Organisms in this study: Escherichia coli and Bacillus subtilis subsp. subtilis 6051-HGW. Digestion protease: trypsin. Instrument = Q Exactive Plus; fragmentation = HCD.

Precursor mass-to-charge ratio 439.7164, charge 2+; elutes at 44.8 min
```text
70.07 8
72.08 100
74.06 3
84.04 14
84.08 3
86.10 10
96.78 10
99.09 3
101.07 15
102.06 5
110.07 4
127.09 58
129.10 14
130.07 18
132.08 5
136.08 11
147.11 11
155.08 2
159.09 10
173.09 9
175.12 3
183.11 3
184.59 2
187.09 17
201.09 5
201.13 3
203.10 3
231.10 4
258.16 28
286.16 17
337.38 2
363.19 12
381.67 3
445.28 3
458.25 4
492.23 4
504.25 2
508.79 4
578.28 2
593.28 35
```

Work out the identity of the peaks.
147.11: y1 +K, 363.19: y3 +SE, 492.23: y4 +E, 593.28: y5 +T, 286.16: b2 +VW, 129.10: y1-18, 381.67: y6-17^2, 258.16: a2, 203.10: TE-28 internal, 231.10: TE internal, 72.08: imm V, 74.06: imm T, 84.04: imm E-18, 84.08: imm K-17, 102.06: imm E, 159.09: imm W

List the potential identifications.
  VWTESEK (confidence 95%)

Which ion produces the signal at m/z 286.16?
Peak at m/z 286.16, assigned b2: the first 2 residues (VW), charge 1+.

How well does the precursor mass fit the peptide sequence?
A theoretical m/z of 439.7164 puts the error at +0.1 ppm.

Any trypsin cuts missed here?
The peptide contains none.